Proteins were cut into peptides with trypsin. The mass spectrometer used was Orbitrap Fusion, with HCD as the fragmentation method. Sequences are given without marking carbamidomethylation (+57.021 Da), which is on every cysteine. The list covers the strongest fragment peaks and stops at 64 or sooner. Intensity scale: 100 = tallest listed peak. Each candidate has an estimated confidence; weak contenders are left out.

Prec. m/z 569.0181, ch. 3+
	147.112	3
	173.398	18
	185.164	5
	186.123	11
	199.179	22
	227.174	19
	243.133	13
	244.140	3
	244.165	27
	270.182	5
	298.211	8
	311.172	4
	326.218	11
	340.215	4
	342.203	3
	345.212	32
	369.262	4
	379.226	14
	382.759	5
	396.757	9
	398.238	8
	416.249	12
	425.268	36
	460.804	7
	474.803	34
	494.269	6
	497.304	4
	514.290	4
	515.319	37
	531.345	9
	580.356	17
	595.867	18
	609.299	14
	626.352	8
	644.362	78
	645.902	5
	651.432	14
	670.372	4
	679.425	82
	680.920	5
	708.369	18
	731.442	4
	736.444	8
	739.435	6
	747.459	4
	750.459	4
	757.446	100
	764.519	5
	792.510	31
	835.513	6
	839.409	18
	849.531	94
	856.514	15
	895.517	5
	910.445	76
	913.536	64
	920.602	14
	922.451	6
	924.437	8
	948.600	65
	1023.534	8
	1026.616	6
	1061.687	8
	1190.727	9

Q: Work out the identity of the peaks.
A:
- y7, 757.446
- b9, 849.531
- b7, 679.425
- y6, 644.362
- b10, 948.600
- y9, 913.536
- y5, 515.319
- b9^2, 425.268
- b10^2, 474.803
- y3, 345.212
- b8, 792.510
- y2, 244.165
- b12^2, 595.867
- b6, 580.356
- y8, 856.514
- a10, 920.602
- y7^2, 379.226
- a7, 651.432
- int(LE), 243.133
- y4, 416.249
- b12, 1190.727
- b8^2, 396.757
- b11^2, 531.345
- y6-H2O, 626.352
- y4-H2O, 398.238
- b11, 1061.687
- y7-H2O, 739.435
- y10, 1026.616
- a8, 764.519
- b14^2, 680.920
- y9-H2O, 895.517
- int(GVL), 270.182
- a2, 185.164
- b3, 369.262
- b7^2, 340.215
- y5-H2O, 497.304
- b15^2, 731.442
- int(PGGV), 311.172
- y1, 147.112
- int(VLE), 342.203

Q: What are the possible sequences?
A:
1) VLRPGGVLGVLEVATPK (confidence 99%)
Probably co-isolated: ILAMVDAFTR/2 at m/z 568.81, with b2 227.174, b3 298.211, y4 494.269, y5 609.299, y6 708.369, y7 839.409, y8 910.445, y9 1023.534